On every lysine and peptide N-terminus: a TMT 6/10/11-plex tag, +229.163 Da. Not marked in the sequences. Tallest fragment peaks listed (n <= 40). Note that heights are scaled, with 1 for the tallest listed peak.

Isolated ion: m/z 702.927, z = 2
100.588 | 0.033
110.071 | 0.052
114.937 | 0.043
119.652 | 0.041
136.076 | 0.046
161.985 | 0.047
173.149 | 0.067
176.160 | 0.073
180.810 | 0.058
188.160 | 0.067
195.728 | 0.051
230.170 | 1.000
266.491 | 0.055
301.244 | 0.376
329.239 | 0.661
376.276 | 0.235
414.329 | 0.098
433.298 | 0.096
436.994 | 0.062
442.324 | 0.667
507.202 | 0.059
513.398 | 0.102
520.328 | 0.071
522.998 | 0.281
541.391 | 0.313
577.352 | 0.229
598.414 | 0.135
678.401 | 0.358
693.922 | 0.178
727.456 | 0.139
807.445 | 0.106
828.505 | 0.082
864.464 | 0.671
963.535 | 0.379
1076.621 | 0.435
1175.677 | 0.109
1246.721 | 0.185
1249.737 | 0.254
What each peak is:
m/z 376.276: y1
m/z 433.298: y2
m/z 520.328: y3
m/z 577.352: y4
m/z 678.401: y5
m/z 807.445: y6
m/z 864.464: y7
m/z 963.535: y8
m/z 1076.621: y9
m/z 329.239: b1
m/z 442.324: b2
m/z 541.391: b3
m/z 598.414: b4
m/z 727.456: b5
m/z 828.505: b6
m/z 301.244: a1
m/z 414.329: a2
m/z 513.398: a3
m/z 693.922: precursor-18(2+)
m/z 230.170: cleaved tag
What it could be:
* VLVGETGSGK | 99%
Modifications: only the fixed ones | Calculated mass: 1403.8390 Da | Backbone bonds with an ion: 9 of 9 | Protein's organism: Canis lupus | Peptide ends: one end was not made by the enzyme

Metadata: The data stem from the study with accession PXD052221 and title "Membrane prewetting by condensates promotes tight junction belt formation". The sample is from Canis lupus familiaris. Conditions of this sample: strain: MDCK-II. enzyme=trypsin. Instrument: Orbitrap Fusion Lumos.